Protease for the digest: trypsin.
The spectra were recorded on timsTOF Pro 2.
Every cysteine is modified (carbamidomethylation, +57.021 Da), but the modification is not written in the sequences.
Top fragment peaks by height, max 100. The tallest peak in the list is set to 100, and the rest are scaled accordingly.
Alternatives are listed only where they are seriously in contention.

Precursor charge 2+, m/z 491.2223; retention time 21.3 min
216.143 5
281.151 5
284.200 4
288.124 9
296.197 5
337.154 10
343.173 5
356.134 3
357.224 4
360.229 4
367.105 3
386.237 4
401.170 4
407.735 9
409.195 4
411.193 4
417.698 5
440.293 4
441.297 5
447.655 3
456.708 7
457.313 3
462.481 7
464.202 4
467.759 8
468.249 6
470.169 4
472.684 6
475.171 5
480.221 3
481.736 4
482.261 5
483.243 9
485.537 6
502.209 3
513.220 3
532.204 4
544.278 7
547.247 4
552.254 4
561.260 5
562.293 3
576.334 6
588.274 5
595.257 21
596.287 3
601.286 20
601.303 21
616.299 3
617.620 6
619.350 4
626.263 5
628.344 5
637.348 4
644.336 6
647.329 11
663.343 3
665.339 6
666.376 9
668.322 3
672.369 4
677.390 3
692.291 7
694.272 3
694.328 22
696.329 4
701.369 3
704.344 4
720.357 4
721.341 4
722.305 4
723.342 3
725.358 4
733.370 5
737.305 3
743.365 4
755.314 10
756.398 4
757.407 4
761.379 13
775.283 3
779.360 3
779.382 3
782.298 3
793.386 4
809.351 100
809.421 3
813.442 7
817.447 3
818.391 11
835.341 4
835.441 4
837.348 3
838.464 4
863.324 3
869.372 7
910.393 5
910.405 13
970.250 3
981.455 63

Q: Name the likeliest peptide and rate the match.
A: ATDVDAMMK, 0.99

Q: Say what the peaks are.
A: {"409.195": "y(3)+", "595.257": "y(5)+", "694.328": "y(6)+", "809.351": "y(7)+", "910.405": "y(8)+", "288.124": "b(3)+", "502.209": "b(5)+", "835.341": "b(8)+", "401.170": "internal-DVDA"}